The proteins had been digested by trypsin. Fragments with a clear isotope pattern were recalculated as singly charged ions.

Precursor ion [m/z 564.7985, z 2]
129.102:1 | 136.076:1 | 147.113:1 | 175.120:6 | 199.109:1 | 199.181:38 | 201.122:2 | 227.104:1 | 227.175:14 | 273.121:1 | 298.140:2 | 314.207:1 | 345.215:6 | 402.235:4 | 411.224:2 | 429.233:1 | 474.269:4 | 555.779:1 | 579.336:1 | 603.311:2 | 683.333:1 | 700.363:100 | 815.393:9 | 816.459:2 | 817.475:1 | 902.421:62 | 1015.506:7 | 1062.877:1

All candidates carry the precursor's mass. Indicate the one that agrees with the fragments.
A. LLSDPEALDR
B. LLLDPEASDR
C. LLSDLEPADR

A, which is LLSDPEALDR. Per candidate, the matched b and y ions number 10 for A, 4 for B and 8 for C.

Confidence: 99%
Ion assignments: y6 at 700.363, y8 at 902.421, a2 at 199.181, b2 at 227.175, y7 at 815.393, y9 at 1015.506, y1 at 175.120, y4 at 474.269, PEA internal at 298.140, b4-H2O at 411.224, y5 at 603.311, LS internal at 201.122, PE internal at 227.104, y6-NH3 at 683.333, b4 at 429.233, PE-CO internal at 199.109, y2-NH3 at 273.121, b3 at 314.207